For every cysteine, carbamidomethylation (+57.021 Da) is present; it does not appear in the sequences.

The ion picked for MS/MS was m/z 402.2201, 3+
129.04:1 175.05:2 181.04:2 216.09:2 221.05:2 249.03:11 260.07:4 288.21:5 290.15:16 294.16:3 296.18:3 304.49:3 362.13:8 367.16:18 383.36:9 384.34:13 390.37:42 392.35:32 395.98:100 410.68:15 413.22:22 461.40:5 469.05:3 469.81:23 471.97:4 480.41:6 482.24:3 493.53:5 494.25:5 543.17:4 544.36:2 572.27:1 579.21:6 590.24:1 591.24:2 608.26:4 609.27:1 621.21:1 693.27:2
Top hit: EHIK(+4)NPDWR(+6) 99%
Modified residues: a SILAC label on K4 and a heavy SILAC label on R9 | Elemental formula: C47[13C]6H75[2H]4N17O15 | Monoisotopic mass: 1203.6394 Da | Matched intensity: 32% | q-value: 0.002 | Protein: Importin subunit beta-1 (KPNB1, Q14974) | Position in protein: 373-381 | Stretches of unproven order: E1-H2
Peak annotations: y1 (181.04); b2-H2O (249.03); y4²⁺ (290.15); b6²⁺ or b3-H2O (362.13); y2 (367.16); b7-H2O²⁺ (410.68); y6²⁺ (413.22); y7²⁺ (469.81); y3 (482.24); y4 (579.21); y5 (693.27)

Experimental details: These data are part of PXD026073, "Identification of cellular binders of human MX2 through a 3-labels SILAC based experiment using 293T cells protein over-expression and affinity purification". Sample from Homo sapiens. The study searches for cellular proteins that bind the interferon-induced antiviral protein MX2 in human 293T cells. Tagged MX2, MX1, the MX2 R11-13A mutant, GFP or GFP fused to the MX2 amino-terminal domain, or empty vector were over-expressed in cells labelled by 3-plex SILAC, affinity purified, pooled and compared by binding protein ratios. Sample details: strain: 293T; material: cell lysate; extract: streptavidin affinity purification. The protease used was trypsin. Mass spectrometer used: LTQ Orbitrap Velos. MS2 resolution: low (0.5 m/z tolerance).